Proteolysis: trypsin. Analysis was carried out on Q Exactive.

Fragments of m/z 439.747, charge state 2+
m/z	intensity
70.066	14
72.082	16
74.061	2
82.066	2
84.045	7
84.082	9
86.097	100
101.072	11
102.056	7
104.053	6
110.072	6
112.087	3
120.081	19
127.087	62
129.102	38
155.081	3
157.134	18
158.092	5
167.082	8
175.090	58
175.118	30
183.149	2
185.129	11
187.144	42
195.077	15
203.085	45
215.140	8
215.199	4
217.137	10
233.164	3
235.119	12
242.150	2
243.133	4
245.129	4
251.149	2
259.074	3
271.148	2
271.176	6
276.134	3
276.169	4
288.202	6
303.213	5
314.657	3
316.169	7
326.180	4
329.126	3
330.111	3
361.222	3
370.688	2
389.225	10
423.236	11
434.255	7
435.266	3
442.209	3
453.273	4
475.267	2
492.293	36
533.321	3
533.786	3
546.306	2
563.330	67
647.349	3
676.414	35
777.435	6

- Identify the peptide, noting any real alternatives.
  AMIAGFLR
How sure: fairly high, 90%

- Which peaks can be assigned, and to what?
  y1: 175.118
y2: 288.202
y4: 492.293
y5: 563.330
y6: 676.414
b2: 203.085
b3: 316.169
y1-NH3: 158.092
y2-NH3: 271.176
y4-NH3: 475.267
y5-NH3: 546.306
a2: 175.090
internal IA-CO: 157.134
internal IA: 185.129
internal IAG: 242.150
internal AGF: 276.134
immonium L/I: 86.097
immonium M: 104.053
immonium R-NH3: 112.087
immonium F: 120.081

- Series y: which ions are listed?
  y1, y2, y4, y5 and y6.

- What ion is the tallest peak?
  Assignment for m/z 86.097: immonium L/I, i.e. the immonium ion of leucine or isoleucine.

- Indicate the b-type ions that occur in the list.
  b2 and b3.